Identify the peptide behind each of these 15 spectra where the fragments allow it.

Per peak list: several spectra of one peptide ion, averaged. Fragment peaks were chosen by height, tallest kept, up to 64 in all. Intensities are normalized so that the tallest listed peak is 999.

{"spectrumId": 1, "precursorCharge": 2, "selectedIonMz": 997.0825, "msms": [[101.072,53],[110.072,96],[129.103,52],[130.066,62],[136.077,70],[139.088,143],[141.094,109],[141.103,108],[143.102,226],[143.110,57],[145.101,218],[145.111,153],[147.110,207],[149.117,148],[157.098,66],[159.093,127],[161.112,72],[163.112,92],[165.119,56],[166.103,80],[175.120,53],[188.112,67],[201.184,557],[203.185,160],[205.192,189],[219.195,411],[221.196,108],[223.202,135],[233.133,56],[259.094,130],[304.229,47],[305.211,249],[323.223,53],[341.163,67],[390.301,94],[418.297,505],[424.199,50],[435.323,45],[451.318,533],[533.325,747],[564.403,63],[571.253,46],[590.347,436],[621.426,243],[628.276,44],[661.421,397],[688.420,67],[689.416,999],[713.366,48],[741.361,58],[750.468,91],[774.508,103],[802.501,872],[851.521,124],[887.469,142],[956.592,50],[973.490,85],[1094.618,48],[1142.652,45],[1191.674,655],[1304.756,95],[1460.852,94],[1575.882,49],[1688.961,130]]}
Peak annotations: y1 at 451.318, y2 at 564.403, y3 at 621.426, y4 at 750.468, y5 at 851.521, y7 at 1094.618, y8 at 1191.674, y9 at 1304.756, y11 at 1460.852, y12 at 1575.882, b1 at 418.297, b2 at 533.325, b3 at 590.347, b4 at 689.416, b5 at 802.501, b8 at 1142.652, a1 at 390.301, a4 at 661.421, a5 at 774.508, int. GV-CO at 129.103, int. GV at 157.098, int. PGW at 341.163, int. PGWTE at 571.253, int. PGWTEG at 628.276, imm. W at 159.093, tag ion at 305.211
Likeliest peptide: (+304.21)-LDGVIPGWTEGLK(+304.21) (99%)

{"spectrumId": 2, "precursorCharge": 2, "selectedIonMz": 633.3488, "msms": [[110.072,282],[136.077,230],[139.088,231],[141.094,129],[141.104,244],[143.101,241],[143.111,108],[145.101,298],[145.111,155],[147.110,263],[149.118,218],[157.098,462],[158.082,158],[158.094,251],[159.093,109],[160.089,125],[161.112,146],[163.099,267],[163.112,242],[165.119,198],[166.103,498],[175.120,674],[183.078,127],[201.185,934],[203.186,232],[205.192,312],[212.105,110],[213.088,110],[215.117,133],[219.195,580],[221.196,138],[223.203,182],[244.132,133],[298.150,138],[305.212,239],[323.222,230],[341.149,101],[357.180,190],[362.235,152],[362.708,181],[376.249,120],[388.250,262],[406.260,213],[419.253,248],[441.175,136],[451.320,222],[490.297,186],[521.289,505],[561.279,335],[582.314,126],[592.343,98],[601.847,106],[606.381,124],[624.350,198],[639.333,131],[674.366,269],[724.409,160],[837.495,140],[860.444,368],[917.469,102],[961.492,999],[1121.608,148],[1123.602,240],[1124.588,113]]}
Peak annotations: y1 at 175.120, y6 at 561.279, y7 at 674.366, y8 at 860.444, b1 at 406.260, b2 at 592.343, y1-NH3 at 158.094, y2-NH3 at 215.117, prec-H2O(2+) at 624.350, imm. W at 159.093, tag ion at 305.212
Likeliest peptide: (+304.21)-TWLGNSAGR (99%)

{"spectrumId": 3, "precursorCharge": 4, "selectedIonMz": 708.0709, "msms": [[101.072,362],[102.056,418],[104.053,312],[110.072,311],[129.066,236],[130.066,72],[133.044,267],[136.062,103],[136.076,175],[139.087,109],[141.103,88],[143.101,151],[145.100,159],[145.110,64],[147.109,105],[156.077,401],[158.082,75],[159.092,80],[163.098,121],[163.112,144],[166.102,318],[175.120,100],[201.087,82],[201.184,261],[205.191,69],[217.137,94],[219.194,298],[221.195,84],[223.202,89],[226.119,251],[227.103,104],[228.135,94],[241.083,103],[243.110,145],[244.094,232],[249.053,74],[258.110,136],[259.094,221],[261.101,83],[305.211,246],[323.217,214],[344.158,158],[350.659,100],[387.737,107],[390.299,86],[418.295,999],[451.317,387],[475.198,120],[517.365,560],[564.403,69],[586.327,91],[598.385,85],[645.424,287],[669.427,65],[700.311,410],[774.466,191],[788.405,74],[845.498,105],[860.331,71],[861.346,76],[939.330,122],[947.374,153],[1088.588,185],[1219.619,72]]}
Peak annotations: y1 at 156.077, y2 at 243.110, y3 at 344.158, y4 at 475.198, y6 at 700.311, y6(2+) at 350.659, y7 at 860.331, y8 at 947.374, b1 at 418.295, b2 at 517.365, b3 at 645.424, b4 at 774.466, b5 at 845.498, b8 at 1088.588, b9 at 1219.619, a1 at 390.299, int. AG at 129.066, int. EA at 201.087, int. PQ at 226.119, int. VQ at 228.135, int. GAD at 244.094, int. QE at 258.110, imm. Q at 101.072, imm. E at 102.056, imm. M at 104.053, imm. H at 110.072, imm. C(cam) at 133.044, tag ion at 305.211, y7 M+1 at 861.346
Likeliest peptide: (+304.21)-LVQEAGADMIEC(+57.02)NFSC(+57.02)PQMTSH (99%)

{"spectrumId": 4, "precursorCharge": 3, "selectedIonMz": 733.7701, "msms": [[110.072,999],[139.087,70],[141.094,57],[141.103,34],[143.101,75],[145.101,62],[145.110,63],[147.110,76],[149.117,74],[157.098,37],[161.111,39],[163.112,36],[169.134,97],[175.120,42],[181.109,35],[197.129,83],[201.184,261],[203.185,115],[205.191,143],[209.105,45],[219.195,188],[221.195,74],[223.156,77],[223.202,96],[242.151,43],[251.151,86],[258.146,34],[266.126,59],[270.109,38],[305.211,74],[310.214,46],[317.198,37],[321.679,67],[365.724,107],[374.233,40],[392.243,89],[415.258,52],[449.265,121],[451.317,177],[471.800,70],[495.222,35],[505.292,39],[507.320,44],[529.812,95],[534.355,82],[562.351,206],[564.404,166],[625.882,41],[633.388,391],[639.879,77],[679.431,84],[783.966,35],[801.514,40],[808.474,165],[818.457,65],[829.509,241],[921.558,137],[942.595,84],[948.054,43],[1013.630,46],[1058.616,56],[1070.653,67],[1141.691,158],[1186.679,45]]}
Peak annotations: y1 at 451.317, y2 at 564.404, y3 at 679.431, y4 at 808.474, y5 at 921.558, y6 at 1058.616, y6(2+) at 529.812, y8 at 1186.679, y12(2+) at 783.966, b1 at 392.243, b2 at 449.265, b3 at 562.351, b4 at 633.388, b6 at 829.509, b7 at 942.595, b8 at 1013.630, b9 at 1070.653, b10 at 1141.691, b11(2+) at 639.879, b14(2+) at 818.457, a3 at 534.355, a6 at 801.514, int. PV-CO at 169.134, int. AH-CO at 181.109, int. PV at 197.129, int. AH at 209.105, int. HL-CO at 223.156, int. GIA at 242.151, int. HL at 251.151, int. GAH at 266.126, int. PVL at 310.214, int. HLED at 495.222, imm. H at 110.072, tag ion at 305.211
Likeliest peptide: (+304.21)-SGIAPVLAGAHLEDLK(+304.21) (99%)

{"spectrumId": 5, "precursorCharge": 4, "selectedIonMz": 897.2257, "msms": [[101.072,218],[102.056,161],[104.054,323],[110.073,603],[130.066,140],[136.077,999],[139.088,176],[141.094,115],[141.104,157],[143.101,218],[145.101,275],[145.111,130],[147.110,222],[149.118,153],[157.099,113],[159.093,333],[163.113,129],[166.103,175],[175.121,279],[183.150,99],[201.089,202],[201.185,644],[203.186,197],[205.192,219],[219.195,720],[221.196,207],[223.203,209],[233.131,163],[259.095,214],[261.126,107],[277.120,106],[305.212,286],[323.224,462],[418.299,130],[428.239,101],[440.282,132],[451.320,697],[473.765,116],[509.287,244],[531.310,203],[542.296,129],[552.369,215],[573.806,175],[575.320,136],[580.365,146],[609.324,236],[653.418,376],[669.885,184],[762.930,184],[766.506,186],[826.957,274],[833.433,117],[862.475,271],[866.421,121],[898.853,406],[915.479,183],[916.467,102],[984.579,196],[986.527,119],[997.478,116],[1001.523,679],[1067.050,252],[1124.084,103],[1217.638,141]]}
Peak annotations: y1 at 451.320, y2 at 552.369, y3 at 653.418, y4 at 766.506, y6 at 984.579, b7(2+) at 669.885, b8(2+) at 762.930, b9(2+) at 826.957, b10(2+) at 862.475, b12(2+) at 1001.523, b13(2+) at 1067.050, imm. Q at 101.072, imm. E at 102.056, imm. M at 104.054, imm. Y at 136.077, imm. W at 159.093, tag ion at 305.212
Likeliest peptide: (+304.21)-K(+304.21)NSQTGNWQAYDMIAEGVSMITTK(+304.21) (90%)

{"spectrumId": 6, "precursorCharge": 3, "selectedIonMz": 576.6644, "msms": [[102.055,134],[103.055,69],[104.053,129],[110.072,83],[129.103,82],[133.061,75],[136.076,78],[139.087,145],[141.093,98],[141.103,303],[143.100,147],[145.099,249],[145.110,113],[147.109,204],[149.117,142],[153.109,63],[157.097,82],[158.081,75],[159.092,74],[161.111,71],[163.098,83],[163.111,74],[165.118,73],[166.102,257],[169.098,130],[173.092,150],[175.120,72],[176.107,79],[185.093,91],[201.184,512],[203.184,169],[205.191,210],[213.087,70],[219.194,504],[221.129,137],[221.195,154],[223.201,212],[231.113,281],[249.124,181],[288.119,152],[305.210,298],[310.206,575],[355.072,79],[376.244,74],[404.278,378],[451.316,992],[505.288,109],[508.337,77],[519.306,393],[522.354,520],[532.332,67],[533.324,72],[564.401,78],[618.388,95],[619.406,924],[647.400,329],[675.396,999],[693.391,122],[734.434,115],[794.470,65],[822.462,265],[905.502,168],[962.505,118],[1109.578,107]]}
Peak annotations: y1 at 451.316, y2 at 522.354, y3 at 619.406, y3(2+) at 310.206, y4 at 734.434, b1 at 404.278, b2 at 519.306, b4 at 675.396, b5 at 822.462, b8 at 1109.578, b6-H2O at 905.502, a4 at 647.400, a5 at 794.470, int. GV-CO at 129.103, int. PA-CO at 141.103, int. TA-CO at 145.099, int. GV at 157.097, int. PA at 169.098, int. TA at 173.092, int. DP-CO at 185.093, int. DP at 213.087, int. FT-CO at 221.129, int. FT-H2O at 231.113, int. FT at 249.124, int. TAD at 288.119, tag ion at 305.210
Likeliest peptide: (+304.21)-VDGVFTADPAK(+304.21) (99%)

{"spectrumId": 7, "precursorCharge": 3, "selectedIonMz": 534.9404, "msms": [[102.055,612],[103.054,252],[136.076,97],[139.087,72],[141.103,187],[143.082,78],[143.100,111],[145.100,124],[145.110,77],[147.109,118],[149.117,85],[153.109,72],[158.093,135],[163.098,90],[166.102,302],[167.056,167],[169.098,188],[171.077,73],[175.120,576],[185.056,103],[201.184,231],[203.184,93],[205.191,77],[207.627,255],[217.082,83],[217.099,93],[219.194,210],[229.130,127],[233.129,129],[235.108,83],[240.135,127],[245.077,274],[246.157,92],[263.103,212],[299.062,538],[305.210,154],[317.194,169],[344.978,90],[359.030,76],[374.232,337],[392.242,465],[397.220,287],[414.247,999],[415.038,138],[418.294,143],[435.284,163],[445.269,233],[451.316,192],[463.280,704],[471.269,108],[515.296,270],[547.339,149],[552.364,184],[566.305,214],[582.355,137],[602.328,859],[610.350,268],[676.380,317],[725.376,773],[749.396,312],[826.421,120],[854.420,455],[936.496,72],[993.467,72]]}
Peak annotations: y1 at 175.120, y2 at 246.157, y3 at 317.194, y4 at 414.247, y4(2+) at 207.627, y5 at 515.296, y6 at 602.328, y7 at 749.396, y9 at 993.467, b1 at 392.242, b2 at 463.280, b3 at 610.350, b4 at 725.376, b5 at 854.420, y1-NH3 at 158.093, y2-NH3 at 229.130, y4-NH3 at 397.220, b2-H2O at 445.269, a2 at 435.284, a3 at 582.355, a5 at 826.421, int. PA-CO at 141.103, int. AA at 143.082, int. PA at 169.098, int. DE-CO at 217.082, int. FS-H2O at 217.099, int. FS at 235.108, int. PAA at 240.135, int. DE at 245.077, int. FD at 263.103, imm. E at 102.055, tag ion at 305.210
Likeliest peptide: (+304.21)-SAFDEFSTPAAR (99%)

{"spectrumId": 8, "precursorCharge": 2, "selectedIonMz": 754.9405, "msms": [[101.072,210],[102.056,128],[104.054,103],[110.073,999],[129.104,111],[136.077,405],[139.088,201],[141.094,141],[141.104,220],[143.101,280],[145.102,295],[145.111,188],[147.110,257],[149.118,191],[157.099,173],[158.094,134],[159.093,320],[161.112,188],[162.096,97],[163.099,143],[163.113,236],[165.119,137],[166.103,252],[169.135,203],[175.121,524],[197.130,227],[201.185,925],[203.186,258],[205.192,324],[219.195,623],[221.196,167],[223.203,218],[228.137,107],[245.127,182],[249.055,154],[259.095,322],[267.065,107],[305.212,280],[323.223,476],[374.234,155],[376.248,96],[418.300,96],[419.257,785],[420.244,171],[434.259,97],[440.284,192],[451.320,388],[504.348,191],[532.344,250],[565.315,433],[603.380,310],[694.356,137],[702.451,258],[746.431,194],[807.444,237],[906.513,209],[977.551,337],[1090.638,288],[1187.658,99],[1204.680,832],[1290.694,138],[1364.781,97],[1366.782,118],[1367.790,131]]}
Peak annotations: y1 at 175.121, y5 at 565.315, y6 at 694.356, y7 at 807.444, y8 at 906.513, y9 at 977.551, y10 at 1090.638, b1 at 419.257, b2 at 532.344, b3 at 603.380, b4 at 702.451, y1-NH3 at 158.094, y2-NH3 at 245.127, a2 at 504.348, prec-NH3(2+) at 746.431, imm. E at 102.056, tag ion at 305.212
Likeliest peptide: (+304.21)-NLAVIEGFVSR (99%)

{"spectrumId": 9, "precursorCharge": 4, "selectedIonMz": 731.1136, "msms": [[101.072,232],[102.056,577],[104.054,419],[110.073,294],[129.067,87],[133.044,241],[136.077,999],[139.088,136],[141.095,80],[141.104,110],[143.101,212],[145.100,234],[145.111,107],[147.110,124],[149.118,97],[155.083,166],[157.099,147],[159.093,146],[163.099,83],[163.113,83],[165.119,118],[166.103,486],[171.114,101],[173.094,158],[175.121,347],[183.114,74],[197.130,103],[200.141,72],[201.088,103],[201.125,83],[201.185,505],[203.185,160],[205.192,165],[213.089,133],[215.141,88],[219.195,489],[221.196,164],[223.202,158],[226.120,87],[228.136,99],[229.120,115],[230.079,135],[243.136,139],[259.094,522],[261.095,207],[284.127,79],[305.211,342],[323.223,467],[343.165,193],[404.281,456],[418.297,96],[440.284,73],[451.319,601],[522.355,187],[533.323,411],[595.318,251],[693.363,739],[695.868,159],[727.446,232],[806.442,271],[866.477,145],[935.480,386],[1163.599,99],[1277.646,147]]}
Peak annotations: y1 at 175.121, b1 at 404.281, b2 at 533.323, b3 at 693.363, b4 at 806.442, b5 at 935.480, b7 at 1163.599, b8 at 1277.646, int. LDN at 343.165, imm. E at 102.056, imm. M at 104.054, imm. C(cam) at 133.044, imm. Y at 136.077, tag ion at 305.211
Likeliest peptide: (+304.21)-VEC(+57.02)LELDNLMETAYATAVSANFR (90%)

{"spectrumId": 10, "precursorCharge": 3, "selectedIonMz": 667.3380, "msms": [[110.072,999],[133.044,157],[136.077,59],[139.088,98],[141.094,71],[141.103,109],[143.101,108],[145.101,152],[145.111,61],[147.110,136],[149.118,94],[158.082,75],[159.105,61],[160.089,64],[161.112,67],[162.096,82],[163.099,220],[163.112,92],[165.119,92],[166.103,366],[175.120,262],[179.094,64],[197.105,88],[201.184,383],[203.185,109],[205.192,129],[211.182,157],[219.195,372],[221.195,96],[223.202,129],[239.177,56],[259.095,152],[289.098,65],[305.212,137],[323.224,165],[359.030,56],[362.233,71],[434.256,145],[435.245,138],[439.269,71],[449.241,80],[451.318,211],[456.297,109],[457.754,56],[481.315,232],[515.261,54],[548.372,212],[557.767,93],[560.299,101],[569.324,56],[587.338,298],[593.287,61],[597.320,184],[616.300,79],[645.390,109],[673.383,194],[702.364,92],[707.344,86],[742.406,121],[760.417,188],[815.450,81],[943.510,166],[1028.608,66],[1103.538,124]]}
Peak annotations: y1 at 175.120, y4 at 456.297, y5 at 587.338, y6 at 702.364, y7 at 815.450, y9 at 943.510, y10 at 1103.538, b3 at 560.299, b4 at 673.383, b5 at 760.417, b6(2+) at 449.241, b8(2+) at 557.767, b9(2+) at 593.287, b11(2+) at 707.344, y4-NH3 at 439.269, b5-H2O at 742.406, a4 at 645.390, int. C(+57.02)GA at 289.098, imm. H at 110.072, imm. C(cam) at 133.044, tag ion at 305.212
Likeliest peptide: (+304.21)-Q(-17.03)SGISHC(+57.02)GALDMPALR (99%)

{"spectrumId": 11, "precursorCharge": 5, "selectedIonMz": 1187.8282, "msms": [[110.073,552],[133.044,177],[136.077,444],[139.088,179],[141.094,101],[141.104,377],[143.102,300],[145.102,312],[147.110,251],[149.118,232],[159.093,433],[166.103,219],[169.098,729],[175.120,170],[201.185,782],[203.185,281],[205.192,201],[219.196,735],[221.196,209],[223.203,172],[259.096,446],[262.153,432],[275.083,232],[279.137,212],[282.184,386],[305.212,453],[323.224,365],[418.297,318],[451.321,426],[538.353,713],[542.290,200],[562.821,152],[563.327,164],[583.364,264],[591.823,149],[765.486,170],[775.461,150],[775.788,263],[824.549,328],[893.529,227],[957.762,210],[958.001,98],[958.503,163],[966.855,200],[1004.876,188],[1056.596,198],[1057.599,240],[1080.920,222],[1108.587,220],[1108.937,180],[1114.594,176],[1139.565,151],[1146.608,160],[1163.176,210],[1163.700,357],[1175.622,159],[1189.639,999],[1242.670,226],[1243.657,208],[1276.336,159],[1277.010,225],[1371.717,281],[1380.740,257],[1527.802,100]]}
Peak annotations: y1 at 451.321, y2 at 538.353, y4 at 765.486, y5 at 893.529, y6 at 1056.596, y7 at 1242.670, y8 at 1371.717, y10 at 1527.802, b2 at 824.549, b5(2+) at 583.364, b14(2+) at 1163.176, b14(3+) at 775.788, b20(3+) at 1004.876, b22(3+) at 1080.920, b23(3+) at 1114.594, b26(3+) at 1243.657, int. PAI at 282.184, imm. C(cam) at 133.044, imm. Y at 136.077, imm. W at 159.093, tag ion at 305.212, y6 M+1 at 1057.599
Likeliest peptide: (+304.21)-SK(+304.21)PPFPATSGAWGK(+304.21)PTC(+57.02)VN(+0.98)N(+0.98)VETLC(+57.02)NVPAILAN(+0.98)GVEWYQNISK(+304.21) (30%); or (+304.21)-SK(+304.21)PPFPATSGAWGK(+304.21)PTC(+57.02)VN(+0.98)NVETLC(+57.02)N(+0.98)VPAILAN(+0.98)GVEWYQNISK(+304.21) (30%); or (+304.21)-SK(+304.21)PPFPATSGAWGK(+304.21)PTC(+57.02)VNN(+0.98)VETLC(+57.02)N(+0.98)VPAILAN(+0.98)GVEWYQNISK(+304.21) (25%); or (+304.21)-SK(+304.21)PPFPATSGAWGK(+304.21)PTC(+57.02)VN(+0.98)N(+0.98)VETLC(+57.02)N(+0.98)VPAILANGVEWYQNISK(+304.21) (5%)

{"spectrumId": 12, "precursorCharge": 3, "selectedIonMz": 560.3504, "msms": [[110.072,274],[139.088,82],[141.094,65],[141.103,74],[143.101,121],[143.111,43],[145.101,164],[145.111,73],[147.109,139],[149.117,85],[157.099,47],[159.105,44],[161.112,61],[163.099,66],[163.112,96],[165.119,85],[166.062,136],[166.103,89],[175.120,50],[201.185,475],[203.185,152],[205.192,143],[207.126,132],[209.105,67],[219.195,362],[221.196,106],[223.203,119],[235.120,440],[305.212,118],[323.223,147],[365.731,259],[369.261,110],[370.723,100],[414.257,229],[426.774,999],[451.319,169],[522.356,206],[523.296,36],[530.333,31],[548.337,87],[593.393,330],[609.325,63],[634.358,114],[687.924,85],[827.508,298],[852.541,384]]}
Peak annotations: y1 at 451.319, y2 at 522.356, y3 at 593.393, y4(2+) at 365.731, y5 at 827.508, y5(2+) at 414.257, b1(2+) at 369.261, b2 at 852.541, b2(2+) at 426.774, int. PH-CO at 207.126, int. HA at 209.105, int. PH at 235.120, imm. H at 110.072, tag ion at 305.212
Likeliest peptide: (+304.21)-K(+304.21)DPHAAK(+304.21) (99%)

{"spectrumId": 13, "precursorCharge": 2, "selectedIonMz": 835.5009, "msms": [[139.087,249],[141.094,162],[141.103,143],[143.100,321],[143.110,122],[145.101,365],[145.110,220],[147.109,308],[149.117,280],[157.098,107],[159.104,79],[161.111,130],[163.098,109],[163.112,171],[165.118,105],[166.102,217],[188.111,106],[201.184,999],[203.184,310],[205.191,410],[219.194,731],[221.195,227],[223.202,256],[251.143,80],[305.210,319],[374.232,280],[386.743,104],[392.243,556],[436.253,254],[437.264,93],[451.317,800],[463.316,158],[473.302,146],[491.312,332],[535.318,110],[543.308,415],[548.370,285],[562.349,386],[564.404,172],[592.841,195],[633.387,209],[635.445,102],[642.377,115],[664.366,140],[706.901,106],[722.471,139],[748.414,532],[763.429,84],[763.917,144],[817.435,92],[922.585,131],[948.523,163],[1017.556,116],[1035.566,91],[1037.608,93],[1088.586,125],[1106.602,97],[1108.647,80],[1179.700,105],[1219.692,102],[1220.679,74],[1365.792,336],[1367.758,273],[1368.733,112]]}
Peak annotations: y1 at 451.317, y2 at 564.404, y3 at 635.445, y4 at 722.471, y6 at 922.585, y7 at 1037.608, y8 at 1108.647, y9 at 1179.700, b1 at 392.243, b2 at 491.312, b3 at 562.349, b4 at 633.387, b5 at 748.414, b7 at 948.523, b8 at 1035.566, b9 at 1106.602, b10 at 1219.692, b2-H2O at 473.302, b6-H2O at 817.435, b8-H2O at 1017.556, b9-H2O at 1088.586, a2 at 463.316, tag ion at 305.210, b10 M+1 at 1220.679
Likeliest peptide: (+304.21)-SVAADSLSAIK(+304.21) (99%)

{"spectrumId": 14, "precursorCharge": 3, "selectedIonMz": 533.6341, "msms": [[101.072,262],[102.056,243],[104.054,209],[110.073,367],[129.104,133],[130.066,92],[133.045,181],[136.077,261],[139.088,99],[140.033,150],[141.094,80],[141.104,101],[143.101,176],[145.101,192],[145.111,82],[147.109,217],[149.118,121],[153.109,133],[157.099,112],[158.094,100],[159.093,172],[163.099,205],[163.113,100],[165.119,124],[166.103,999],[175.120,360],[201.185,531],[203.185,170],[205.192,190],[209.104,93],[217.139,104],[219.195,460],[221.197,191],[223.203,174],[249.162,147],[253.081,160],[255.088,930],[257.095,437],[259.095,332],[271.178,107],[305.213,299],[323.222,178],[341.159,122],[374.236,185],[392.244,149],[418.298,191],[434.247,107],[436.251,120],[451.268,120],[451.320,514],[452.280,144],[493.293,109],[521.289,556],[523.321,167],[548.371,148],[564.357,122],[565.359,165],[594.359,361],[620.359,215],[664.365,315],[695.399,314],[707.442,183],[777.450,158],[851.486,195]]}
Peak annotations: y1 at 175.120, y3 at 451.268, y4 at 564.357, y5 at 695.399, y7 at 851.486, b1 at 392.244, b2 at 521.289, b3 at 620.359, y1-NH3 at 158.094, y2-NH3 at 271.178, y3-NH3 at 434.247, y6-NH3 at 777.450, a2 at 493.293, imm. Q at 101.072, imm. E at 102.056, imm. M at 104.054, imm. Y at 136.077, tag ion at 305.213
Likeliest peptide: (+304.21)-SEVQGVMLYLR (99%)

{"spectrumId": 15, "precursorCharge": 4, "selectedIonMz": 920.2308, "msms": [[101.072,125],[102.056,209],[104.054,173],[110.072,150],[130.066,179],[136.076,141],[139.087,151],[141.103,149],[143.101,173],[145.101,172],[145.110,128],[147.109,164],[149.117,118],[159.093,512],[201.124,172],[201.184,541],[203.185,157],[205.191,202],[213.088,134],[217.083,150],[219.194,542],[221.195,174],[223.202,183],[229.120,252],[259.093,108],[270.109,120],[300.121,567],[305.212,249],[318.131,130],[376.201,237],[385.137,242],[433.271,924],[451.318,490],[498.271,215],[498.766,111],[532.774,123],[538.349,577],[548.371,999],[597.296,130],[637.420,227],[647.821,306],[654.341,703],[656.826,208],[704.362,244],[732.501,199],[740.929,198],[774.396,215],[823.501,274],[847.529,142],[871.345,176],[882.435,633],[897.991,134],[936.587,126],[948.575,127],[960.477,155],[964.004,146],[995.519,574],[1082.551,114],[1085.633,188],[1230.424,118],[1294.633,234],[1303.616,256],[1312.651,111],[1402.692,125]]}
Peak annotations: y1 at 451.318, y2 at 548.371, y4 at 732.501, y5 at 847.529, y6 at 948.575, y7 at 1085.633, y11(2+) at 740.929, y14(2+) at 897.991, b3 at 654.341, b5 at 882.435, b6 at 995.519, b7 at 1082.551, b9 at 1312.651, b9-H2O at 1294.633, int. SET-H2O at 300.121, int. SET at 318.131, imm. Q at 101.072, imm. E at 102.056, imm. M at 104.054, imm. H at 110.072, tag ion at 305.212
Likeliest peptide: (+304.21)-SFDPMISETLVEVMNAEGPQLHTN(+0.98)AIPK(+304.21) (90%)

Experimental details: Organism of origin: Escherichia coli. Fragmented by HCD.